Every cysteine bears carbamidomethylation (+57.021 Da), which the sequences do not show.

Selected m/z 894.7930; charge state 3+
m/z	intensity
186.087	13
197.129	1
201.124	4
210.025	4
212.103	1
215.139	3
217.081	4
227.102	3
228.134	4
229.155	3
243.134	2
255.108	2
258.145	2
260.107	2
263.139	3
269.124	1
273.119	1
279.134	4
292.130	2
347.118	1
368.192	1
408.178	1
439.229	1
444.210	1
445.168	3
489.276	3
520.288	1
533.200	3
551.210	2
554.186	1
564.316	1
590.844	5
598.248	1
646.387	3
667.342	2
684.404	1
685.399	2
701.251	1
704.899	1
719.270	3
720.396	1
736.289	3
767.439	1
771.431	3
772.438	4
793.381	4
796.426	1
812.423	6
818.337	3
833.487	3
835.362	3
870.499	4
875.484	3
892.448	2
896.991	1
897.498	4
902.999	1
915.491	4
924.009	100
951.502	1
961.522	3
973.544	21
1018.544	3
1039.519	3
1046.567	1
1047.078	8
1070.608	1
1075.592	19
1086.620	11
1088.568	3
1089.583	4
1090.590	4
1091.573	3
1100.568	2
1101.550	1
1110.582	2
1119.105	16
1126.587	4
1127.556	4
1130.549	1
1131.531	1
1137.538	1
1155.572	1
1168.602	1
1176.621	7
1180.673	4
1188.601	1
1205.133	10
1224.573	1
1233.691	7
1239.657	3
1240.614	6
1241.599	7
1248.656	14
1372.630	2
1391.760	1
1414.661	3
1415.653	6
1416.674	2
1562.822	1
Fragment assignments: y5 at 489.276 | y8 +PPE at 812.423 | y11 +IVR at 1180.673 | y11++ at 590.844 | y13++ +LD at 704.899 | y16++ +NNI at 875.484 | y17++ +P at 924.009 | y18++ +V at 973.544 | y19++ +F at 1047.078 | y20++ +G at 1075.592 | y21++ +S at 1119.105 | y22++ +D at 1176.621 | y23++ +G at 1205.133 | y24++ +S at 1248.656 | b2 +NA at 186.087 | b3 +S at 273.119 | b5 +GD at 445.168 | b8 +SGF at 736.289 | b9 +V at 835.362 | y9-NH3 at 951.502 | y13-NH3 at 1391.760 | y17-NH3++ at 915.491 | y21-NH3++ at 1110.582 | b3-H2O at 255.108 | b8-NH3 at 719.270 | b9-NH3 at 818.337 | internal-VP at 197.129 | internal-PN at 212.103 | internal-ES at 217.081 | internal-PE at 227.102 | internal-NI at 228.134 | internal-SGL at 258.145 | internal-SGF at 292.130 | internal-SGDS at 347.118 | internal-PNNI at 439.229 | internal-PNNILD at 667.342
Interpretation: NASGDSGFVPNNILDIVRPPESGLGR via the M+1 peak
Confidence: 0.90
Matched intensity: 62%
Protein: Epidermal growth factor receptor kinase substrate 8 (EPS8, Q12929)
Position in protein: 572-597
Residues the ladder does not order: N1-A2, N11-I13, L14-D15, I16-R18, P19-E21, S22-R26

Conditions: In terms of species, the sample is from Homo sapiens. Recorded for this sample: material: lung tissue; clinical group: lung adenocarcinoma tumor; method: nanoLC-MS/MS, Q Exactive Plus, data-dependent, label-free. The proteins underwent trypsin digestion. Fragmentation used: HCD.